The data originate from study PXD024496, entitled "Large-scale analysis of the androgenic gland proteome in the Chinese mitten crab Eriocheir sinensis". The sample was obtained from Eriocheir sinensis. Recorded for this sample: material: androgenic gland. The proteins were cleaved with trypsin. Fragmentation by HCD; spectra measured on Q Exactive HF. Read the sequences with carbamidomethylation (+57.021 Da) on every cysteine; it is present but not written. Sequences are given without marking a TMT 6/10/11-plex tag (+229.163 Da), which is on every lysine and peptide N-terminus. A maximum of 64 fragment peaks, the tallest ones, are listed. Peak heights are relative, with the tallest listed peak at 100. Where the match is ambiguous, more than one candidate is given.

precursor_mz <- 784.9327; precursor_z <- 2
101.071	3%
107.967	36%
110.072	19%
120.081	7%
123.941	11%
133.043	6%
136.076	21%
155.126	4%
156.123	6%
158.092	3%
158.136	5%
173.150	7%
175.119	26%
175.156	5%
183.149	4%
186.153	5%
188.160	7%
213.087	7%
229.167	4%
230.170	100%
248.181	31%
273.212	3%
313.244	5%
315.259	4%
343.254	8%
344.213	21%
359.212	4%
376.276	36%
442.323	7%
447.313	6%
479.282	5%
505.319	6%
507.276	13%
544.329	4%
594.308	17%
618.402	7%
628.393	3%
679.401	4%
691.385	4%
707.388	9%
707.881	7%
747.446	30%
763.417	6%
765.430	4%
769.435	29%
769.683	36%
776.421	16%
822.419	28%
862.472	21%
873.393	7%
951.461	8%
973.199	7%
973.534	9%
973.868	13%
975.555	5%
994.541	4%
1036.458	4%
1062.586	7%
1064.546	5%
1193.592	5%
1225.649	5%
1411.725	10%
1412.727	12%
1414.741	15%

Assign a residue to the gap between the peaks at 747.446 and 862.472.
They sit 115.026 apart, and that matches asparagine (N) with deamidation (residue mass 115.027).

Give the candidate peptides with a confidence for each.
NYSIN[Deamidated]ELEK, probability 0.99

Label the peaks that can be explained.
136.08  Imm-Y
230.17  tag ion
344.21  b1
376.28  y1
479.28  a2
505.32  y2
507.28  b2
594.31  b3
618.40  y3
679.40  a4
707.39  b4
747.45  y4
776.42  parent-NH3++
822.42  b5
862.47  y5
951.46  b6
975.56  y6
1062.59  y7
1064.55  b7
1193.59  b8
1225.65  y8